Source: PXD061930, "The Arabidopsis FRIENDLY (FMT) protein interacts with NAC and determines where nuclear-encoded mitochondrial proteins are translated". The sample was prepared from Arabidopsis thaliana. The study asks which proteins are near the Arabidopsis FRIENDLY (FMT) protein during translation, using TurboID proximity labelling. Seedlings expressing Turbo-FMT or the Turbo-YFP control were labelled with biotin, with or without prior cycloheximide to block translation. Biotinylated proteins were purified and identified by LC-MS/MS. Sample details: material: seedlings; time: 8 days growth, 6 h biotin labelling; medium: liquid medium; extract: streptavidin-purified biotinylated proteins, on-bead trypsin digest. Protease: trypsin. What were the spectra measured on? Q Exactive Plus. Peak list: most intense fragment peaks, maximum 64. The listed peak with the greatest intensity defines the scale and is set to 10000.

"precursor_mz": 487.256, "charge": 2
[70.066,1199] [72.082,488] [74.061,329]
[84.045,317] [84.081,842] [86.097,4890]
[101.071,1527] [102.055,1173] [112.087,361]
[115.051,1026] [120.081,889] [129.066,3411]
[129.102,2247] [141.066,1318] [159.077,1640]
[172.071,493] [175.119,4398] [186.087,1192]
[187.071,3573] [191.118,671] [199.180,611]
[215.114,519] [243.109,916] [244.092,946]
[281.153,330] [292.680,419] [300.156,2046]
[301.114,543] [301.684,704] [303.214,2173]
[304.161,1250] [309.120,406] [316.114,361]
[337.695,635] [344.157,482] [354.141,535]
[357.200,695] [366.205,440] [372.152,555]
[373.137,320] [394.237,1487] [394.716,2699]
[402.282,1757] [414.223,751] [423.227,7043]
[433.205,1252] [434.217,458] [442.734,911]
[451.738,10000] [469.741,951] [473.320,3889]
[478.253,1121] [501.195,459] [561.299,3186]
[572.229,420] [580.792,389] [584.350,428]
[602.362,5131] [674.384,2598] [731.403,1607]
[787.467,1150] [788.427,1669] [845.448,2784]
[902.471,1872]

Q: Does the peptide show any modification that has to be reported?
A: No modification to report.

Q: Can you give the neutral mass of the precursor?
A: 972.497 Da, calculated as (m/z − 1.00728) × 2.

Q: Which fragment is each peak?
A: 175.119 y1+ +R, 303.214 y2+ +K, 402.282 y3+ +V, 473.320 y4+ +A, 602.362 y5+ +E, 301.684 y5++, 731.403 y6+ +E, 366.205 y6++, 788.427 y7+ +G, 394.716 y7++, 845.448 y8+ +G, 423.227 y8++, 902.471 y9+ +G, 451.738 y9++, 129.066 b2+ +AG, 186.087 b3+ +G, 243.109 b4+ +G, 372.152 b5+ +E, 501.195 b6+ +E, 572.229 b7+ +A, 584.350 y5-H2O+, 292.680 y5-H2O++, 357.200 y6-H2O++, 414.223 y8-H2O++, 442.734 y9-H2O++, 354.141 b5-H2O+, 101.071 a2+, 215.114 a4+, 344.157 a5+, 478.253 precursor-H2O++, 115.051 int GG, 159.077 int GE-CO, 172.071 int GGG, 187.071 int GE, 244.092 int GGE, 300.156 int EAV, 301.114 int GGGE, 316.114 int GEE, 373.137 int GGEE, 72.082 immonium V, 84.045 immonium E-H2O, 84.081 immonium K-NH3, 102.055 immonium E, 112.087 immonium R-NH3

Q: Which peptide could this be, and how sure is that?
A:
  AGGGEEAVKR, confident, 99%